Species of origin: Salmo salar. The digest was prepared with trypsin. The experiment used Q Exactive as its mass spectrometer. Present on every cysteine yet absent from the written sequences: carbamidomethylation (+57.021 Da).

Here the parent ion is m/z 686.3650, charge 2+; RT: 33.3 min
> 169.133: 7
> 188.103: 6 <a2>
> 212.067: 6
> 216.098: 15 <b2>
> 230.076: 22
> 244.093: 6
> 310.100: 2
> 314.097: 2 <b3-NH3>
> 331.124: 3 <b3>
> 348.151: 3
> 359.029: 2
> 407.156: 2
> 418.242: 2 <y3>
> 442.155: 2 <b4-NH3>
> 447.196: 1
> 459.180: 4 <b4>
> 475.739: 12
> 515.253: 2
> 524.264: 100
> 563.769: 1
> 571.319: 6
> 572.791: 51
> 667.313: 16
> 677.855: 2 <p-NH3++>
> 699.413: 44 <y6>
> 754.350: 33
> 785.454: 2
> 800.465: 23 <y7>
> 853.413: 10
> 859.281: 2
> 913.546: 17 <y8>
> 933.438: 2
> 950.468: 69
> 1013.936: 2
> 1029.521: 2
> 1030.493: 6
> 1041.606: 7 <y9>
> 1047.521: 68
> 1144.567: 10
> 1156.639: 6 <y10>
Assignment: NTDQLTPAIRDK, high, 99%
Mods: none | Formula: C57H98N18O21 | Calculated monoisotopic mass: 1370.7154 Da | Order taken from the database: N1-T2, P7-I9, R10-K12
Probable second peptide in the scan: NNPPPVSGGSQYR, charge 2, m/z 686.83; its peaks: y6 at 667.313, y7 at 754.350, y8 at 853.413, y9 at 950.468, y10 at 1047.521, y11 at 1144.567